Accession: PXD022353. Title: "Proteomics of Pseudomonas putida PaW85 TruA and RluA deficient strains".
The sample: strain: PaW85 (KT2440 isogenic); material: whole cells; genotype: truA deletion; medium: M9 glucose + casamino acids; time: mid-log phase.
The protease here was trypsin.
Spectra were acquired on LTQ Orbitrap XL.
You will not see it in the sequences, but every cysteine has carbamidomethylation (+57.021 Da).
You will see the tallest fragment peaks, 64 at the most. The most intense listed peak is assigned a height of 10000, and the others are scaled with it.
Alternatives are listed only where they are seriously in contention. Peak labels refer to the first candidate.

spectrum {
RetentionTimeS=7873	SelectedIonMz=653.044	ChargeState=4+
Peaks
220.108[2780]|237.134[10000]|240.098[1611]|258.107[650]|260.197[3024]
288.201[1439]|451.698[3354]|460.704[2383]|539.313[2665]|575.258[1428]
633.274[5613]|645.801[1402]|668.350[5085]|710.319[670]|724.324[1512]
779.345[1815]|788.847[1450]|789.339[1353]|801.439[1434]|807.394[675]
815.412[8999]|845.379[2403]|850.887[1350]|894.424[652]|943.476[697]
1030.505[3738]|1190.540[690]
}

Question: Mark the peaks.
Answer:
288.201 y2
539.313 y4
668.350 y5
815.412 y6
943.476 y7
1030.505 y8
1190.540 y9
724.324 y12^2+
788.847 y13^2+
845.379 y14^2+
237.134 b2
633.274 b6
460.704 b8^2+
645.801 b12^2+
710.319 b13^2+
240.098 b5-NH3^2+
451.698 b8-H2O^2+
258.107 int. EGA

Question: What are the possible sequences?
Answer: VHN[Deamidated]SGHWTIEGAECSQFENHLR [fairly high, 90%]

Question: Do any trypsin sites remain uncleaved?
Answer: No, none.

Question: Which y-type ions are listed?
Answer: y2, y4, y5, y6, y7, y8, y9, y12, y13 and y14.